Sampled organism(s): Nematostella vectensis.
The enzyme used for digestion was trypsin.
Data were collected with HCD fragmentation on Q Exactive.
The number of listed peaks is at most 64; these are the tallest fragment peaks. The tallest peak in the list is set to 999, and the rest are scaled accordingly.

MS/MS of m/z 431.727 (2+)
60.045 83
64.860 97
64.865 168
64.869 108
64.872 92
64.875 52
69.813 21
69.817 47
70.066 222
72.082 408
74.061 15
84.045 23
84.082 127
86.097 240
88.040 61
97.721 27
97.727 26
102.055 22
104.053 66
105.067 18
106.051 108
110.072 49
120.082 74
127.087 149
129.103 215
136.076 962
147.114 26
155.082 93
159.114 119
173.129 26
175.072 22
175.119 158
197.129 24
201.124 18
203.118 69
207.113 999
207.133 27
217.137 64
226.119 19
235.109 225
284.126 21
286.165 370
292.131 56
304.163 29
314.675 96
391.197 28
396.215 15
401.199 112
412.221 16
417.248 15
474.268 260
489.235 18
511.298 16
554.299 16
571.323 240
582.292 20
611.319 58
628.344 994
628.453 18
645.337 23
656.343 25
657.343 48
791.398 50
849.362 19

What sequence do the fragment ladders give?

The precursor's neutral mass is 861.439 Da, given m/z 431.727 and charge 2+.

From the C-terminus, the y series, with water plus one proton (19.018) as its origin:
y1 175.119: +156.101 = R
y2 304.163: +129.044 = E
y3 417.248: +113.085 = L/I
y4 474.268: +57.020 = G
y5 571.323: +97.055 = P
y6 628.344: +57.021 = G
MH+ exceeds the last y ion by 234.10, corresponding to maybe A + Y, or F + S, or H + P; order not shown

b ions read from the N-terminal end; the starting point is a proton (1.007):
b2 235.109: +234.102 = maybe A + Y, or F + S, or H + P; order not shown
b3 292.131: +57.022 = G

So far the sequence reads [234.102]GPGLER, with masses in place of the unread parts. Each L may be isoleucine.

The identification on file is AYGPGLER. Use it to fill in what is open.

234.102: AY, 234.100 by calculation
The peptide's calculated mass is 861.434 Da.

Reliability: 99%
Identified fragments:
| m/z | ion |
|---|---|
| 175.12 | y1 |
| 304.16 | y2 |
| 417.25 | y3 |
| 474.27 | y4 |
| 571.32 | y5 |
| 286.17 | y5++ |
| 628.34 | y6 |
| 314.68 | y6++ |
| 235.11 | b2 |
| 292.13 | b3 |
| 554.30 | y5-NH3 |
| 611.32 | y6-NH3 |
| 207.11 | a2 |
| 127.09 | internal GP-CO |
| 155.08 | internal GP |
| 70.07 | Imm-P |
| 84.05 | Imm-E-H2O |
| 86.10 | Imm-L/I |
| 102.06 | Imm-E |
| 136.08 | Imm-Y |